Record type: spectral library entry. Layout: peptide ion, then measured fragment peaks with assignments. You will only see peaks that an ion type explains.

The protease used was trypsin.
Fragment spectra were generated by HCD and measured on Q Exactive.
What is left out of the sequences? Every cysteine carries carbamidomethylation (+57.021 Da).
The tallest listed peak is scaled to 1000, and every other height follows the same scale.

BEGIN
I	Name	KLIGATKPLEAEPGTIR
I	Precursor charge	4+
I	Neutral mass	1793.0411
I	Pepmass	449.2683
127.086 (22) <internal PG-CO> | 155.081 (61) <internal PG> | 173.092 (28) <internal AT> | 175.119 (171) <y1> | 183.149 (153) <internal PL-CO> | 201.087 (53) <internal EA> | 211.144 (109) <internal PL> | 224.176 (27) <b2-H2O> | 230.150 (21) <internal TK> | 242.186 (59) <b2> |
256.129 (37) <internal PGT> | 263.161 (96) <y5-H2O++> | 271.177 (35) <y2-NH3> | 272.166 (727) <y5++> | 288.203 (59) <y2> | 337.260 (43) <b3-H2O> | 340.187 (84) <internal PLE> | 355.270 (113) <b3> | 389.251 (130) <y3> | 411.224 (63) <internal PLEA> |
412.292 (25) <b4> | 428.260 (86) <y4-H2O> | 446.272 (517) <y4> | 461.807 (61) <b9++> | 468.283 (25) <internal KPLE> | 483.331 (100) <b5> | 517.324 (37) <b10-H2O++> | 525.314 (114) <y5-H2O> | 526.325 (146) <b10++> | 540.269 (23) <internal PLEAE> |
543.325 (1000) <y5> | 552.840 (31) <b11-H2O++> | 561.847 (109) <b11++> | 566.365 (41) <b6-H2O> | 584.377 (78) <b6> | 626.367 (33) <b12++> | 654.358 (66) <y6-H2O> | 712.474 (48) <b7> | 768.424 (44) <y15-NH3++> | 810.473 (30) <b16++>
END
Estimated probability: 0.99

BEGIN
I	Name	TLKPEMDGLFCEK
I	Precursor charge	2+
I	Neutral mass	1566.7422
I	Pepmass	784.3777
120.081 (18) <immonium F> | 129.102 (1000) <y1-H2O> | 147.113 (21) <y1> | 187.144 (182) <a2> | 215.139 (52) <b2> | 227.102 (23) <internal PE> | 242.186 (48) <internal LK> | 258.144 (18) <y2-H2O> | 276.155 (18) <y2> | 343.232 (23) <b3> |
436.186 (54) <y3> | 473.166 (24) <internal PEMD> | 583.254 (63) <y4> | 613.260 (61) <y10++> | 643.270 (18) <internal PEMDGL> | 668.302 (22) <y11-H2O++> | 668.801 (40) <y11-NH3++> | 677.312 (288) <y11++> | 753.359 (116) <y6> | 868.390 (33) <y7> |
999.424 (54) <y8> | 1128.466 (37) <y9> | 1207.513 (35) <y10-H2O> | 1225.522 (730) <y10> | 1353.612 (45) <y11>
END
Estimated probability: 0.99